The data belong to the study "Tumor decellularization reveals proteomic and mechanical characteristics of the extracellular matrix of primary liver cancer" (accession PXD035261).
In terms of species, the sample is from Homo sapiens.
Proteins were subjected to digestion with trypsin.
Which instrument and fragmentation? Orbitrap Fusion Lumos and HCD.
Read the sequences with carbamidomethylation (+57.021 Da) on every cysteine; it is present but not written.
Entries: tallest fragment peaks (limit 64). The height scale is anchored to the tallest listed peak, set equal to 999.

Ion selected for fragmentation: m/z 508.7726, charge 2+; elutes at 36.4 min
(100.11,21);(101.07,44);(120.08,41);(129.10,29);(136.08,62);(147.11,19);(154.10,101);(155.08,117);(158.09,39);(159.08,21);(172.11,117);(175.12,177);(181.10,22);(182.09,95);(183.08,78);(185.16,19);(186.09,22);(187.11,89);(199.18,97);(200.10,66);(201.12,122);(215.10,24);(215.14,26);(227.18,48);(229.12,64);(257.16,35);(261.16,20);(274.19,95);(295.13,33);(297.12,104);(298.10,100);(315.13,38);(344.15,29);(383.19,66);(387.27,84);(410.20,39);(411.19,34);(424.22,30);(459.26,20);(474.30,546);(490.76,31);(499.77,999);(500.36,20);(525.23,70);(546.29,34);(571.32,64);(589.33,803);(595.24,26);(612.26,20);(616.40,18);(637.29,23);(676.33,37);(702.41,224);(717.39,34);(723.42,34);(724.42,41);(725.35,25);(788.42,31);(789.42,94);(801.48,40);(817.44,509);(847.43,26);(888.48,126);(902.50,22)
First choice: QADLDSLVR
Estimated confidence: confident
Other possibilities: nothing close
PTMs: none
Formula: C42H73N13O16
Theoretical neutral mass: 1015.5298 Da
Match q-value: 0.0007
Protein's organism: Homo sapiens
Neutral mass: 1015.531 Da
Stretches of unproven order: none
Marked peaks:
175.12	y1
274.19	y2
387.27	y3
474.30	y4
589.33	y5
702.41	y6
817.44	y7
888.48	y8
200.10	b2
315.13	b3
158.09	y1-NH3
257.16	y2-NH3
571.32	y5-H2O
182.09	b2-H2O
183.08	b2-NH3
297.12	b3-H2O
298.10	b3-NH3
410.20	b4-H2O
411.19	b4-NH3
525.23	b5-H2O
612.26	b6-H2O
725.35	b7-H2O
101.07	a1
172.11	a2
499.77	precursor-H2O(2+)
201.12	internal SL
229.12	internal DL
344.15	internal DLD